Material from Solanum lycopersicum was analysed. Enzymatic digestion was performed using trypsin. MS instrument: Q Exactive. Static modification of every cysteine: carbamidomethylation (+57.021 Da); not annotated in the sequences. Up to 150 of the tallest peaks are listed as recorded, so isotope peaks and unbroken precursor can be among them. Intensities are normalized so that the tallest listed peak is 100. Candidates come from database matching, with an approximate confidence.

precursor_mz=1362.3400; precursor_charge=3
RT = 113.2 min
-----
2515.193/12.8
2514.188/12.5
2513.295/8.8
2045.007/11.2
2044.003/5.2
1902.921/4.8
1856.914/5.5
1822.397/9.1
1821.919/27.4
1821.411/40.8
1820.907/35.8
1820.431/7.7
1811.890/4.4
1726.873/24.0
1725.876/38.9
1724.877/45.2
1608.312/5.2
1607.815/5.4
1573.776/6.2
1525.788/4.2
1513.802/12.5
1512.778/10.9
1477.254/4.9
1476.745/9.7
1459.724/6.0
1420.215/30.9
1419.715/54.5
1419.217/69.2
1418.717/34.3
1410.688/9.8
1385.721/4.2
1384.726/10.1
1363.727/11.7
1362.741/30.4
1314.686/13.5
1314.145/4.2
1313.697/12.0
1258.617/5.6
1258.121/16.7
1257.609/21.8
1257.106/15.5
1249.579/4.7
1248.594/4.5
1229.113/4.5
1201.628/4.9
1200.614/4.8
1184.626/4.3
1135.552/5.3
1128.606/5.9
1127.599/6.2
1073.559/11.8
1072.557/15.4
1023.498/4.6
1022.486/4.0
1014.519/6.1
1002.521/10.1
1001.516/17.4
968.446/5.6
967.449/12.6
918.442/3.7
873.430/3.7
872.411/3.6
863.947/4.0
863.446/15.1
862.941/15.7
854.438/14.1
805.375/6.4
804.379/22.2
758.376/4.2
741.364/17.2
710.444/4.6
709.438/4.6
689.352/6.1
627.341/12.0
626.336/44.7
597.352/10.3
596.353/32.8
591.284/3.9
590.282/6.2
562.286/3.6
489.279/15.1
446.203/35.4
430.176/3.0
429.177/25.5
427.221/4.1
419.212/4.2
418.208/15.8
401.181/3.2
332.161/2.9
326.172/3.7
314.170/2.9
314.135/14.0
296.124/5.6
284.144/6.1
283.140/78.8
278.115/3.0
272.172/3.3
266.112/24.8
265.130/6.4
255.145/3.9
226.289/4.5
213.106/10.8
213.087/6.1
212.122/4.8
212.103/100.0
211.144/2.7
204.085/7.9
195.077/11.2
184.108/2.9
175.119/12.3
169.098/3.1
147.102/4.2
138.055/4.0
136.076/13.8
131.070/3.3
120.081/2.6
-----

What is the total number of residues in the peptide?
Residues: 38.

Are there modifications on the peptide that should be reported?
No reportable modification.

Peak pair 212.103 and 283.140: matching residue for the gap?
Observed difference: 71.037. Matching residue: alanine (A). Residue mass: 71.037.

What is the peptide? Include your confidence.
{"NPAYPDTLYVDPLIGPDTVSTMPDQALQAFIDHGSVAR": 0.99}

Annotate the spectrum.
120.081 imm F, 136.076 imm Y, 169.098 internal-PA, 175.119 y1, 184.108 a2, 195.077 b2-NH3, 211.144 internal-PL, 212.103 b2, 213.087 internal-PD, 213.106 b2 M+1, 255.145 a3, 265.130 b3-H2O, 266.112 b3-NH3, 283.140 b3, 284.144 b3 M+1, 296.124 internal-PDT-H2O, 314.135 internal-PDT, 326.172 internal-DPL, 332.161 internal-PAY, 418.208 a4, 419.212 a4 M+1, 427.221 internal-PDTL, 429.177 b4-NH3, 430.176 b4-NH3 M+1, 446.203 b4, 489.279 y5, 590.282 internal-PDTLY, 591.284 internal-PDTLY M+1, 626.336 y6, 627.341 y6 M+1, 689.352 internal-PDTLYV, 741.364 y7, 854.438 y8, 862.941 y16++, 863.446 y16++ M+1, 863.947 y16++ M+2, 872.411 b8, 1001.516 y9, 1002.521 y9 M+1, 1022.486 y19++, 1072.557 y10, 1073.559 y10 M+1, 1200.614 y11, 1201.628 y11 M+1, 1248.594 y24-NH3++, 1249.579 b11, 1257.106 y24++, 1257.609 y24++ M+1, 1258.121 y24++ M+2, 1258.617 y24++ M+3, 1313.697 y12, 1384.726 y13, 1385.721 y13 M+1, 1418.717 y27++, 1419.217 y27++ M+1, 1419.715 y27++ M+2, 1420.215 y27++ M+3, 1459.724 b13, 1512.778 y14, 1525.788 y29++, 1724.877 y16, 1725.876 y16 M+1, 1726.873 y16 M+2, 1811.890 y34-NH3++, 1820.431 y34++, 2044.003 y19, 2045.007 y19 M+1

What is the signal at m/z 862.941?
m/z 862.941 is due to y16++, that is, the last 16 residues (PDQALQAFIDHGSVAR), charge 2+.

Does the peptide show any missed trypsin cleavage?
No missed cleavages.